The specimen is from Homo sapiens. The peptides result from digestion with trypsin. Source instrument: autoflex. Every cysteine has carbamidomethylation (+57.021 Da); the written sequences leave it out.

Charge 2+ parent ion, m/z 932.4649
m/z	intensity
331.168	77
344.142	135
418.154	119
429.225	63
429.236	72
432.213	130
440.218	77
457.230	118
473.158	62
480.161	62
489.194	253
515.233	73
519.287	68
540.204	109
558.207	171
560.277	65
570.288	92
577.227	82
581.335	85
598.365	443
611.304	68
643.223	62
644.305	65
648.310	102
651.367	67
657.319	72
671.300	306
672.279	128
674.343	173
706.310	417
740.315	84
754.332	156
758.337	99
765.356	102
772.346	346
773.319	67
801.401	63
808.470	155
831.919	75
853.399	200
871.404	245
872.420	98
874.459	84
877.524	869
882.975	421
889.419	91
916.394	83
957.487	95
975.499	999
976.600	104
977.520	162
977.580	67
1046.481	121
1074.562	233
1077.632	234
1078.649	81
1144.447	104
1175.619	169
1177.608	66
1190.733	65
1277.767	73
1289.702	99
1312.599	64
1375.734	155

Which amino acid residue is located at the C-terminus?
R, arginine.

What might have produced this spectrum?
{"SDSQASLTVPLS[Phospho]PQVVR": "99%"}

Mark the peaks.
975.499 is y8, 877.524 is y8-H3PO4, 598.365 is y5, 772.346 is b8-H2O, 671.300 is b7-H2O, 489.194 is b5, 871.404 is b9-H2O, 1077.632 is y10-H3PO4, 1074.562 is y9, 558.207 is b6-H2O, 1175.619 is y10, 1375.734 is y12, 672.279 is b7-NH3, 418.154 is b4, 976.600 is y9-H3PO4, 765.356 is y6, 957.487 is y8-H2O, 889.419 is b9, 581.335 is y5-NH3, 1277.767 is y12-H3PO4, 773.319 is b8-NH3, 1190.733 is y11-H3PO4